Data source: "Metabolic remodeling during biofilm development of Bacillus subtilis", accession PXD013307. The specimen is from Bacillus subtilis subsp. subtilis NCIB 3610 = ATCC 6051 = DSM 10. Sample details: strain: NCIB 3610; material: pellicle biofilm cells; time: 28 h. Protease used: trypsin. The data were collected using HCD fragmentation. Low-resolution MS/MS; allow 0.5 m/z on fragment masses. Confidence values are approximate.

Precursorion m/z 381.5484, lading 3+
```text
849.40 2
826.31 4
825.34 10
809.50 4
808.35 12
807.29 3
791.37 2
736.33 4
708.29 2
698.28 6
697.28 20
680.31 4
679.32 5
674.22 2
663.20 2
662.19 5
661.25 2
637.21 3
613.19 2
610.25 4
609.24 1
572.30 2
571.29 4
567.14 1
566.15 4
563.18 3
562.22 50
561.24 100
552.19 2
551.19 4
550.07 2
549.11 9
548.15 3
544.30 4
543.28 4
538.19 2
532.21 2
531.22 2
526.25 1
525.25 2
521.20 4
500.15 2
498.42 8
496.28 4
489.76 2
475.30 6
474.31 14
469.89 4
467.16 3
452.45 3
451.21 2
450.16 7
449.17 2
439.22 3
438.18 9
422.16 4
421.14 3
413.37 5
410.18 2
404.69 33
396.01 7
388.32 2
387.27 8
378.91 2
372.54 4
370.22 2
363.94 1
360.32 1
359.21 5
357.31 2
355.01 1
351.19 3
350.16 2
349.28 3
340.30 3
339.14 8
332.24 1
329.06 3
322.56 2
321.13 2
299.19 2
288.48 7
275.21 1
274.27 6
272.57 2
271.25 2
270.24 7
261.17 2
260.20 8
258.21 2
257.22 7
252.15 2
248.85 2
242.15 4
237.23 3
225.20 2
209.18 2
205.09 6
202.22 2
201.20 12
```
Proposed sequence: FGLQSNHVIK (confident)
Modifications: none | Elemental formula: C52H83N15O14 | Theoretical neutral mass: 1141.6244 Da | Mass error: -0.9 ppm | Intensity explained: 21% | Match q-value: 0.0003 | Neutral mass: 1141.623 Da | Order taken from the database: F1-G2, I9-K10
Ion assignments: b2+ 205.09, y2+ 260.20, y3+ 359.21, y3+ isotope 360.32, y7-NH3++ or y7-H2O++ 404.69, y4+ 496.28, y5+ 610.25, y6+ 697.28, y6+ isotope 698.28, y7-NH3+ 808.35, y7-NH3+ isotope 809.50, y7+ 825.34, y7+ isotope 826.31